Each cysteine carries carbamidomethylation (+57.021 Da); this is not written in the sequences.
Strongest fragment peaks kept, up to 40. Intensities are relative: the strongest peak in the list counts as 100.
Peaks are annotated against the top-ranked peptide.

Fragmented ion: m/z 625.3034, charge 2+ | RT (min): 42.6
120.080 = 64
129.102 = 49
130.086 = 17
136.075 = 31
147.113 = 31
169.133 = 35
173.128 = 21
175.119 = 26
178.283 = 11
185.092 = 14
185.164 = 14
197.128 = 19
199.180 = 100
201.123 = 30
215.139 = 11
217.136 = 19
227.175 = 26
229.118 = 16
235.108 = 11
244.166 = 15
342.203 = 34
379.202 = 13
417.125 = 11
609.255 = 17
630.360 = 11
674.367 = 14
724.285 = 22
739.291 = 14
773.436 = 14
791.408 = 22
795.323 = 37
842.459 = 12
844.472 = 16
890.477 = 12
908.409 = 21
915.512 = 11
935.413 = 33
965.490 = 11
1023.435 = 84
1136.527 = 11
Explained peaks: 147.113 is y1+ | 379.202 is y3+ | 609.255 is y5+ | 724.285 is y6+ | 795.323 is y7+ | 908.409 is y8+ | 1023.435 is y9+ | 1136.527 is y10+ | 227.175 is b2+ | 342.203 is b3+ | 129.102 is y1-H2O+ | 130.086 is y1-NH3+ | 199.180 is a2+ | 201.123 is int IN[Deamidated]-CO | 229.118 is int IN[Deamidated] | 417.125 is int ADDD
Candidates, best first:
  LIN[Deamidated]LADDDMTK (prob. 99%)
Error: +1.2 ppm | Explained intensity: 53% | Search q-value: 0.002 | Residues whose order the peaks leave open: M9-T10

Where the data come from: The sample: organism: Dichocoenia stokesii; material: coral nubbin (tissue with skeleton). For digestion, trypsin was used. The measurements were made on Orbitrap Fusion Lumos.